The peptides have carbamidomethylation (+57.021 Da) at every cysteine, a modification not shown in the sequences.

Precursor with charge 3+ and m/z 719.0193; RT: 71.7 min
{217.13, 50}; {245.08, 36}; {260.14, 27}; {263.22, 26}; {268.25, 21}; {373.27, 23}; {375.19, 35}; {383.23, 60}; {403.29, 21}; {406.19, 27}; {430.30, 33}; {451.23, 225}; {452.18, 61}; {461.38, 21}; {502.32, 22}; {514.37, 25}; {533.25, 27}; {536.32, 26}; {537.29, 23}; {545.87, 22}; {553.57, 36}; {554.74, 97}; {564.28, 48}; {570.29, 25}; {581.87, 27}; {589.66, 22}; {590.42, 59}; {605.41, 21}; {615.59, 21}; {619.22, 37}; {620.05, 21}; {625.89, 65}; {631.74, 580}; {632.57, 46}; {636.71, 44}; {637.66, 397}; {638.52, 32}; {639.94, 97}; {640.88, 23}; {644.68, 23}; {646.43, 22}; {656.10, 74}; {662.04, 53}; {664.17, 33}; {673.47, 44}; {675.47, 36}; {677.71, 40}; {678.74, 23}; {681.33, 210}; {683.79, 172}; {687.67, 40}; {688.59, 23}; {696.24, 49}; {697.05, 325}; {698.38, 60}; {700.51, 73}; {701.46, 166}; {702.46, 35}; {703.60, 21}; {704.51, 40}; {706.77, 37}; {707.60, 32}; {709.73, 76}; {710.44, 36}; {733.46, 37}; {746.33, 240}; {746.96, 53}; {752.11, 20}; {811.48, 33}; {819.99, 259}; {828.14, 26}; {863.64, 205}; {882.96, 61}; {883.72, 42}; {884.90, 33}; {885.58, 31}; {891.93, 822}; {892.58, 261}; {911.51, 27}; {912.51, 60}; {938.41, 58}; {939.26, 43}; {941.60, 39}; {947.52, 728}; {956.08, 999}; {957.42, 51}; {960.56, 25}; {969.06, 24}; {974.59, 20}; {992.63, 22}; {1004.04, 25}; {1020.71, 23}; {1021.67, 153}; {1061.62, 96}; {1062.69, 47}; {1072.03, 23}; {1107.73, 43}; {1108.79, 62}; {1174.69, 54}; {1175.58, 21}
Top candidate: IMQGSFVNVNGHQCEVIGR[Label:13C(6)15N(4)] [confident]
Share of listed intensity explained: 43%
Bonds covered: 7 of 18
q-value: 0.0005
From protein: Alanine racemase (alr, A6QIR5)
Residues: 291-309
Protein's organism: Staphylococcus aureus
Neutral mass: 2154.036 Da
Order not fixed by the main ion series: F6-V7, V9-R19
Peak identities: {"a2": 217.13, "b2": 245.08, "b3": 373.27, "b4": 430.30, "y17^3": 637.66, "y11^2": 639.94, "y18^3": 681.33, "y12^2": 697.05, "y13^2 or b7-NH3": 746.33, "y14^2": 819.99, "y15^2": 863.64, "y16^2": 891.93, "y17^2": 956.08, "y18^2": 1021.67}

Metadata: The sample is from Staphylococcus aureus subsp. aureus str. Newman. Digestion: trypsin. Spectra were acquired by CID fragmentation. Low-resolution MS/MS; allow 0.5 m/z on fragment masses.